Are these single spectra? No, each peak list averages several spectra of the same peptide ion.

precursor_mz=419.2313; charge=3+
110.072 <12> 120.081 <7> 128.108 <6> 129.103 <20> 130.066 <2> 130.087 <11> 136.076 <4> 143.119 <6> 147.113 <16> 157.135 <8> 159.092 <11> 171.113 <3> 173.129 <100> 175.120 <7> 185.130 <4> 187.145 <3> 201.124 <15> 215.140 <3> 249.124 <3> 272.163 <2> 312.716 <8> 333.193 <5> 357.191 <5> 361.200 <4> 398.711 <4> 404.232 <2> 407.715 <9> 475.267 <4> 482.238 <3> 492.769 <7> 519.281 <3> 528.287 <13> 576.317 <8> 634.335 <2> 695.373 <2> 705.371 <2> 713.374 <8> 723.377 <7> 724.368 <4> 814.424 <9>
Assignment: SIAGITHTAAWK (99%)
Matched intensity: 83%
Fragment ions:
147.113: y1
333.193: y2
404.232: y3
475.267: y4
576.317: y5
713.374: y6
357.191: y6++
814.424: y7
407.715: y7++
492.769: y9++
528.287: y10++
201.124: b2
272.163: b3
129.103: y1-H2O
130.087: y1-NH3
398.711: y7-H2O++
519.281: y10-H2O++
173.129: a2
143.119: internal GI-CO
157.135: internal IA-CO
171.113: internal GI
185.130: internal IA
187.145: internal IT-CO
215.140: internal IT
110.072: Imm-H
159.092: Imm-W

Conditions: Species of origin: Escherichia coli. The data were collected using HCD fragmentation.